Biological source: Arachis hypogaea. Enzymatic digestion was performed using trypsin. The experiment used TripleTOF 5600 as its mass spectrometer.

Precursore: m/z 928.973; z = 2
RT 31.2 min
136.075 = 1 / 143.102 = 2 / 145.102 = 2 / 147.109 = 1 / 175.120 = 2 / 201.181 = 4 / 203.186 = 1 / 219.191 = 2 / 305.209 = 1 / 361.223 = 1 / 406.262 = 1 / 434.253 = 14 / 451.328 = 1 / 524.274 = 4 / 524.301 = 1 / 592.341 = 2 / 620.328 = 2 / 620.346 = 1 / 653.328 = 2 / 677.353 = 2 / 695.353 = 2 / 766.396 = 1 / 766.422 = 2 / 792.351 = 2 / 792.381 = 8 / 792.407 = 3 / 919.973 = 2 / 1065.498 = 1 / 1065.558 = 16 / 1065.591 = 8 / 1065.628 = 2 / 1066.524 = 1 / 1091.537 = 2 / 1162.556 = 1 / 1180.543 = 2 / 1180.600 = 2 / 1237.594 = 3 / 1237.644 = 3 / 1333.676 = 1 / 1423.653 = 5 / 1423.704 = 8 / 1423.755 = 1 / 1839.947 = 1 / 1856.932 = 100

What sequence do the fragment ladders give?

A neutral mass of 1855.931 Da follows from the precursor at m/z 928.973 with charge 2+.

y-ion ladder, read starting at the C-terminus, from H2O plus a proton (19.018):
y1 175.120: +156.102 = R
y3 361.223: +186.103 = perhaps S + V (order unknown)
y4 524.274: +163.051 = Y
y5 653.328: +129.054 = E
y6 766.422: +113.094 = L/I
y? 1065.558: +299.136 = a gap of unknown composition
y? 1180.600: +115.042 = a mass that would fit D
y? 1423.704: +243.104 = perhaps D + Q, or E + N, or G + W (order unknown)
Last y ion to whole peptide (MH+): 433.23 = E with the terminal +304.21

b fragments, read from the N-terminus, starting with one proton (1.007):
b1 434.253: +433.246 = E with the terminal +304.21
b2 620.328: +186.075 = W
b3 677.353: +57.025 = G
b4 792.381: +115.028 = a mass that would fit D
b? 1091.537: +299.156 = perhaps L/I + W (order unknown)
b? 1333.676: +242.139 = perhaps E + L/I (order unknown)

These singly charged ions give only part of the sequence: [+304.2054]-EWG[gap 115.028][gap 299.156]LEY[gap 186.103]R. L is written for L/I.

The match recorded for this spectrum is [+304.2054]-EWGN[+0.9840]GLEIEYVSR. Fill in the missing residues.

115.028: N[+0.9840], 115.027 by calculation
299.156: GLE, 299.148 by calculation
186.103: VS, 186.100 by calculation
Its calculated mass is 1855.926 Da, and the precursor gives 1855.931.

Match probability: 99%
Peak labels: 1856.932 (parent), 1065.558 (y9), 434.253 (b1), 792.381 (b4), 1423.704 (y12), 524.274 (y4), 1237.594 (y11), 620.328 (b2), 1180.600 (y10), 677.353 (b3), 175.120 (y1), 1091.537 (b7), 919.973 (parent-H2O 2+), 766.422 (y6), 592.341 (a2), 653.328 (y5), 1333.676 (b9), 406.262 (a1), 136.075 (imm(Y)), 361.223 (y3), 1162.556 (y10-H2O)